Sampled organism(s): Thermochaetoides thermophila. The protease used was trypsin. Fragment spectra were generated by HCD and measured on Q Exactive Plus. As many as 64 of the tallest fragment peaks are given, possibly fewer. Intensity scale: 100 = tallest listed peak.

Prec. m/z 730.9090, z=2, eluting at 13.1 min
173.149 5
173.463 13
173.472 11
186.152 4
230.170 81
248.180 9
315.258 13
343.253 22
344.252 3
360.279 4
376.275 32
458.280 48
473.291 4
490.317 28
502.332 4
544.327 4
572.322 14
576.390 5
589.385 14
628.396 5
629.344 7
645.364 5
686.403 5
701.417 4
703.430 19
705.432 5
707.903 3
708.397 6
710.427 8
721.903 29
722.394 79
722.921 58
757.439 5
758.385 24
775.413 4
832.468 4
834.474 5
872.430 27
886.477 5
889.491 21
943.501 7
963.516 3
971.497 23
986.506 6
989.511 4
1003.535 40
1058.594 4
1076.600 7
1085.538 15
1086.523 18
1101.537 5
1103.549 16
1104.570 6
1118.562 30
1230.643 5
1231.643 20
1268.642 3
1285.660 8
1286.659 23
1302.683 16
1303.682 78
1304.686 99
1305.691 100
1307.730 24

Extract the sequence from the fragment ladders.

For precursor m/z 730.9090 and charge 2+: neutral mass 1459.803 Da.

y-ion ladder, read starting at the C-terminus, from H2O plus a proton (19.018):
y1 376.275: +357.257 = K(+229.16)
y2 490.317: +114.042 = N
y3 589.385: +99.068 = V
y4 703.430: +114.045 = N
y5 832.468: +129.038 = E
y6 889.491: +57.023 = G
y7 1003.535: +114.044 = N
y8 1118.562: +115.027 = a mass that would fit D
Final y -> MH+: 342.25 = L/I with the terminal +229.16

b series from the N-terminal end, starting value H+ (1.007):
b1 343.253: +342.246 = L/I with the terminal +229.16
b2 458.280: +115.027 = a mass that would fit D
b3 572.322: +114.042 = N
b4 629.344: +57.022 = G
b5 758.385: +129.041 = E
b6 872.430: +114.045 = N
b7 971.497: +99.067 = V
b8 1085.538: +114.041 = N
Step from the final b ion to the whole peptide (MH+ - H2O): 357.26 = K(+229.16)

These singly charged ions give only part of the sequence: [TMT6plex]-L[gap 115.027]NGENVNK[TMT6plex]. L is written for L/I.

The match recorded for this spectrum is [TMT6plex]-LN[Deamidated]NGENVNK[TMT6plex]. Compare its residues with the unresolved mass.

115.027 = N[Deamidated] (calculated 115.027)
The peptide's calculated mass is 1459.804 Da.

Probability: 99%
Peak assignments: y1 at 376.28, y2 at 490.32, y3 at 589.39, y4 at 703.43, y5 at 832.47, y6 at 889.49, y7 at 1003.54, y8 at 1118.56, b1 at 343.25, b2 at 458.28, b3 at 572.32, b4 at 629.34, b5 at 758.39, b6 at 872.43, b7 at 971.50, b8 at 1085.54, y2-17 at 473.29, y4-17 at 686.40, y7-17 at 986.51, y8-17 at 1101.54, a1 at 315.26, a3 at 544.33, a7 at 943.50, p-18^2+ at 721.90, p-17^2+ at 722.39, cleaved tag at 230.17